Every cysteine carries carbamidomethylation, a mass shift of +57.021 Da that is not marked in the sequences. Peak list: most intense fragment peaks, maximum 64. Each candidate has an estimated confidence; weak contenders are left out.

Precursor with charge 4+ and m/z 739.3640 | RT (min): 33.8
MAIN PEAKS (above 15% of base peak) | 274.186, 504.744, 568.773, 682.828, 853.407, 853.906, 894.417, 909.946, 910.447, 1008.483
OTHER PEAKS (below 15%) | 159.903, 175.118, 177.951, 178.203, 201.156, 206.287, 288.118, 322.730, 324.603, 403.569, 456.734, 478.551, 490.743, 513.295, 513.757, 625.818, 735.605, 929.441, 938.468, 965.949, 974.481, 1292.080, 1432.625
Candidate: VAAERESQHQLDDYTADAARLGAPDVR 0.90
Modified residues: none
Formula: C123H196N40O45
Theoretical neutral mass: 2953.4278 Da
Explained intensity: 71%
Order taken from the database: V1-H9, D13-D17, A18-D25
Assignments: y1 (175.118), y2 (274.186), internal TAD (288.118), b9(2+) (504.744), y10(2+) (513.295), b10(2+) (568.773), b12(2+) (682.828), y16(2+) (853.407), y16(2+) 13C (853.906), b25(3+) (894.417), y17(2+) (909.946), y17(2+) 13C (910.447), b9 (1008.483)

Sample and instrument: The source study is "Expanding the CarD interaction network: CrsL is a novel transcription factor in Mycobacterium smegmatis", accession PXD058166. Organism(s): Mycolicibacterium smegmatis. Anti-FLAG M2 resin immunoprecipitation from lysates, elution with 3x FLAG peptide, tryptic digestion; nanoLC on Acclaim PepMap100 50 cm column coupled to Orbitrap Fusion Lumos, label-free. Sample details: material: cells; genotype: wild type (untagged); time: exponential phase (6 h); medium: Middlebrook 7H9 with 0.2% glycerol and 0.05% Tween 80; extract: anti-FLAG immunoprecipitation eluate. enzyme=trypsin. Instrument: Orbitrap Fusion Lumos; fragmentation: HCD.